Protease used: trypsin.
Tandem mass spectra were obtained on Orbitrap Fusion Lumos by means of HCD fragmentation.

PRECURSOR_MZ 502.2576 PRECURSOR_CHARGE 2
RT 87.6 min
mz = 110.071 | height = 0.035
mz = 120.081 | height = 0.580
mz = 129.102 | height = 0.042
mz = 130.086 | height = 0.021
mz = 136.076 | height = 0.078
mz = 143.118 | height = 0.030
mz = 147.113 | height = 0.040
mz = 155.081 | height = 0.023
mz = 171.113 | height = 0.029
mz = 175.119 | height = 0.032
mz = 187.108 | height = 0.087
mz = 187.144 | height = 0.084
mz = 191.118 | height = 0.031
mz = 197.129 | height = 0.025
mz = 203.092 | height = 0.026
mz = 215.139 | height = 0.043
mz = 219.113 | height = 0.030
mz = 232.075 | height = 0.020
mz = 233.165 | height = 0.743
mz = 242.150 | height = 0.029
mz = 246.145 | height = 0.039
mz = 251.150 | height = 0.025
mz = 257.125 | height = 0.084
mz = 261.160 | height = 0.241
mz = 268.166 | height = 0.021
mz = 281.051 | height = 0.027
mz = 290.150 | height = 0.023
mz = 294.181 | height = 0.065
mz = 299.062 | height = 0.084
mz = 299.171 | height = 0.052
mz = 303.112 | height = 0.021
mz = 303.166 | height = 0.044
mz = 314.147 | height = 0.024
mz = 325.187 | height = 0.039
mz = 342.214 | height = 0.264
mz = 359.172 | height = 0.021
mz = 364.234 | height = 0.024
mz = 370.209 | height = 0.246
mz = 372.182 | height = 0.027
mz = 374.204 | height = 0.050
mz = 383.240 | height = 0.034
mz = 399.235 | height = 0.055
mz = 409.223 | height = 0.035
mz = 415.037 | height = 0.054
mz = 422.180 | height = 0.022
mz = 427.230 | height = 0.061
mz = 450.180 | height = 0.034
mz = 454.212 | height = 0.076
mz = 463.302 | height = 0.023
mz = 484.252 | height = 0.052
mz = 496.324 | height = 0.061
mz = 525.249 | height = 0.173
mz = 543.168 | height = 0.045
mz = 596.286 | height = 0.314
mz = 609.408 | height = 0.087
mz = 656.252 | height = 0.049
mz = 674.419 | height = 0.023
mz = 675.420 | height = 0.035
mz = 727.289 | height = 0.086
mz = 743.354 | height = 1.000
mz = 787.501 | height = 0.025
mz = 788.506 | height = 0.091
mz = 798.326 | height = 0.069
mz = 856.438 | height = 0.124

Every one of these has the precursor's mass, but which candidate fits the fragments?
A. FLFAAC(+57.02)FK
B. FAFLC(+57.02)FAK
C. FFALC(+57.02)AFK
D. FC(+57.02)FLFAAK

A fits best. Count the b and y ions that match: 9 for A, 4 for B, 4 for C and 2 for D.

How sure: 99%
Assigned peaks: 147.113 = y1; 294.181 = y2; 454.212 = y3; 525.249 = y4; 596.286 = y5; 743.354 = y6; 372.182 = y6²⁺; 856.438 = y7; 261.160 = b2; 129.102 = y1-H2O; 130.086 = y1-NH3; 233.165 = a2; 191.118 = internal FA-CO; 219.113 = internal FA; 232.075 = internal AC(+57.02); 290.150 = internal FAA; 303.112 = internal AAC(+57.02); 450.180 = internal FAAC(+57.02); 120.081 = immonium F